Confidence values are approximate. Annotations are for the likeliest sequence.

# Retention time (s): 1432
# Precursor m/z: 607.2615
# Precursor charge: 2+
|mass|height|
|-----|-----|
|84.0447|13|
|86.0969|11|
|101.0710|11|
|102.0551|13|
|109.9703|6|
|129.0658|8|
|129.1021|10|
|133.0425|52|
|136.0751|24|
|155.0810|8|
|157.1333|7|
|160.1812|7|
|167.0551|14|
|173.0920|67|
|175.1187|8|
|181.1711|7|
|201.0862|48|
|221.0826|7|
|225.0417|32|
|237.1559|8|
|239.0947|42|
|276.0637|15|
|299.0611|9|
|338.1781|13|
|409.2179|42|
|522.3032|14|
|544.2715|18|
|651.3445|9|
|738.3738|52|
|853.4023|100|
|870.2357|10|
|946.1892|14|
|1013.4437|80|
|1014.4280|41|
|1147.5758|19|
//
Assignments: immonium E-H2O at 84.0447 | immonium L/I at 86.0969 | immonium E at 102.0551 | immonium C(cam) at 133.0425 | immonium Y at 136.0751 | a2 at 173.0920 | y1 at 175.1187 | b2 at 201.0862 | internal-C[Carbamidomethyl]D at 276.0637 | y2 at 338.1781 | y3 at 409.2179 | y4 at 522.3032 | y5 at 651.3445 | y6 at 738.3738 | y7 at 853.4023 | y8 at 1013.4437
Candidate: AEC[Carbamidomethyl]DSEIAYR
Probability: 99%
Molecular formula: C49H76N14O20S | Precursor mass error: +0.3 ppm | Intensity explained: 67% | Bonds covered: 8 of 9 | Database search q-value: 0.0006 | Protein match: Uncharacterized protein (GSPATT00025291001, A0EB90) | Protein positions: 79-88 | Order taken from the database: A1-E2

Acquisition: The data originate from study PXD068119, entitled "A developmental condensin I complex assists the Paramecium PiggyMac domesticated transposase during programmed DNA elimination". The sample comes from Paramecium tetraurelia. Enzyme: trypsin. Tandem mass spectra were obtained on timsTOF Pro 2.